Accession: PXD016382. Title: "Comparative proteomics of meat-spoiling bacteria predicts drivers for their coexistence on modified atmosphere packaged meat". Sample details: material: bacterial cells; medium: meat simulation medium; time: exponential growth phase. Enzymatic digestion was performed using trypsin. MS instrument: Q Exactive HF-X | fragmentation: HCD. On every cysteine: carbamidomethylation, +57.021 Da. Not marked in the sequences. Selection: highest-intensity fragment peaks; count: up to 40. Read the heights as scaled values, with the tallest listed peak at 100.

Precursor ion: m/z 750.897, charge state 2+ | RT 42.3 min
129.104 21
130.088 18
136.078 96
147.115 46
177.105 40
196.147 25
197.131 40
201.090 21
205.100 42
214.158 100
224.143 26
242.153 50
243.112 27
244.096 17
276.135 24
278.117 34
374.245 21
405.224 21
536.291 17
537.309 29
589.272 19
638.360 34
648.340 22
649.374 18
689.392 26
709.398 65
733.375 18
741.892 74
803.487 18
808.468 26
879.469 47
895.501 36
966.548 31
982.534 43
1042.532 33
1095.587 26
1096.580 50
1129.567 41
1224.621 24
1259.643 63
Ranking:
1. QLYNSSVATYNIK, 99%
Formula: C67H105N17O22; Backbone bonds with an ion: 10 of 12; Precursor neutral mass: 1499.779 Da; Residues the ladder does not order: Q1-L2, N11-I12
Fragment matches: 129.104 is y1-H2O; 130.088 is y1-NH3; 136.078 is immonium Y; 147.115 is y1; 214.158 is a2; 224.143 is b2-H2O; 242.153 is b2; 278.117 is internal-YN; 374.245 is y3; 537.309 is y4; 589.272 is b5-NH3; 638.360 is y5; 709.398 is y6; 741.892 is p-H2O++; 808.468 is y7; 895.501 is y8; 982.534 is y9; 1096.580 is y10; 1259.643 is y11
Probably co-isolated: AGNESYTELNQFK [z=2] - 243.112 is b3; 536.291 is y4; 649.374 is y5; 879.469 is y7; 1042.532 is y8; 1129.567 is y9